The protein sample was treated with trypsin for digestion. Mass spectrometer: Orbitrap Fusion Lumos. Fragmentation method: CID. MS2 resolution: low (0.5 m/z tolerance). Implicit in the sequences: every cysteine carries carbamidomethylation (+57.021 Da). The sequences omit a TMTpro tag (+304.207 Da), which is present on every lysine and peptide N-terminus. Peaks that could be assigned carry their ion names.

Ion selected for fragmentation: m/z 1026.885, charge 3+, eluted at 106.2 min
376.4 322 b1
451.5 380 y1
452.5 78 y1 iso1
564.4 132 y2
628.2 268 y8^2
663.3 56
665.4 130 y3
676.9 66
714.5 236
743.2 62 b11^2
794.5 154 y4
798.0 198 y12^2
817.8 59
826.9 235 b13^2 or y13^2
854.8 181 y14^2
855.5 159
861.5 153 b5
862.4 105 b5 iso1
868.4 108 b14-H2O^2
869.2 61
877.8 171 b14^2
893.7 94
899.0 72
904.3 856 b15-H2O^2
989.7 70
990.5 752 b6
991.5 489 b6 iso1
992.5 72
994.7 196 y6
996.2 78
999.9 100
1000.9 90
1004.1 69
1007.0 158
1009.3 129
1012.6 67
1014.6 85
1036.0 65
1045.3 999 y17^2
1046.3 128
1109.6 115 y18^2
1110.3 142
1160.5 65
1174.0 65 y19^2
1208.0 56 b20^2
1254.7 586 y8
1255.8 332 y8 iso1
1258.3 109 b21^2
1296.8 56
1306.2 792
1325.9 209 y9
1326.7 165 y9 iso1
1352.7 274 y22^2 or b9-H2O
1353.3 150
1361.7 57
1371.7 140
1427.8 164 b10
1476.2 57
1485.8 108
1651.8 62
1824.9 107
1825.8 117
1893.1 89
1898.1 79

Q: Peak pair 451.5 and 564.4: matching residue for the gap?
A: Gap 112.9: leucine or isoleucine (L/I), residue mass 113.1.

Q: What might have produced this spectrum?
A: APPYQEPPWGGPATAPYSLETLK, probability 99%

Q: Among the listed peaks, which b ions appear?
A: b1, b5, b6, b10, b11, b14, b20 and b21.

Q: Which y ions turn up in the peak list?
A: y1, y2, y3, y4, y6, y8, y9, y12, y14, y17, y18 and y19.

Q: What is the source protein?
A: Kanadaptin (SLC4A1AP, Q9BWU0), residues 97 to 119.

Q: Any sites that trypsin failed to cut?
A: No, none.